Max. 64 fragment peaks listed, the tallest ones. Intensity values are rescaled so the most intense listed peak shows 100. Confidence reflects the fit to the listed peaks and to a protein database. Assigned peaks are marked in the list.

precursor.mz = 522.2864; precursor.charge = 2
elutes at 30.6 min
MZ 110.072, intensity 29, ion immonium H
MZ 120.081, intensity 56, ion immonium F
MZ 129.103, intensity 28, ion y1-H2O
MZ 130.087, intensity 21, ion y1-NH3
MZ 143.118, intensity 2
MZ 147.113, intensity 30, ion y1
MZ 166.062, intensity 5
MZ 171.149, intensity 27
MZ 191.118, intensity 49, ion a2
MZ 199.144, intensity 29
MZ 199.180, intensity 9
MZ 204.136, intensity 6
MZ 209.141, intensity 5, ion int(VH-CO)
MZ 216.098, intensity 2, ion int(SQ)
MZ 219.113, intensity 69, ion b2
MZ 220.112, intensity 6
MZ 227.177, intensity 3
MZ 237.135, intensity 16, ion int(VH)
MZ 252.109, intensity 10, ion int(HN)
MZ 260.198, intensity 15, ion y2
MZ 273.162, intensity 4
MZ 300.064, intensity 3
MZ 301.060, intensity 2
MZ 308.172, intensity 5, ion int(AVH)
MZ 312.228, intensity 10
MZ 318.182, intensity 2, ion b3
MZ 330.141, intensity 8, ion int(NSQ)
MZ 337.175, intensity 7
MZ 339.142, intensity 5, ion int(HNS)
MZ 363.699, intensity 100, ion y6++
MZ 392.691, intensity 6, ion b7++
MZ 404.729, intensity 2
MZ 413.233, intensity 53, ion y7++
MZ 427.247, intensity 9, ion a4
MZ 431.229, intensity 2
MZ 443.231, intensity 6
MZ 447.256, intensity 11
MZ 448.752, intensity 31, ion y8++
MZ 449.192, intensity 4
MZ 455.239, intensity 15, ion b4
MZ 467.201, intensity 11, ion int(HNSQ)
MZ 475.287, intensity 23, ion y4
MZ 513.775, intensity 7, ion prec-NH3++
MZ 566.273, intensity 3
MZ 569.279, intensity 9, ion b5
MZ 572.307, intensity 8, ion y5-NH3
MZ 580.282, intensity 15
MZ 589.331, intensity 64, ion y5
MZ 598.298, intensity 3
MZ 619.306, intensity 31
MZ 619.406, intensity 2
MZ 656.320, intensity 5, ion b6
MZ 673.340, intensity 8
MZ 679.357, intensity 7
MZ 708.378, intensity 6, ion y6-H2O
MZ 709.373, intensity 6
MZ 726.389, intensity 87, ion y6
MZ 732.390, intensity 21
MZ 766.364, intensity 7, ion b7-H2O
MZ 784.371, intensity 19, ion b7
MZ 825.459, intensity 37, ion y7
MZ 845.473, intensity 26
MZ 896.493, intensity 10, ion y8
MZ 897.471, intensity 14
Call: FAVHNSQLK - 99%
PTMs: none
Elemental formula: C47H74N14O13
Calculated mass: 1042.5560 Da
Precursor error: +2.2 ppm
Cleavages seen: 8 of 8
From protein: Telomerase-binding protein EST1A (SMG6, Q86US8)
Residues whose order the peaks leave open: none

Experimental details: The analysed material came from Homo sapiens. Fragmentation: HCD.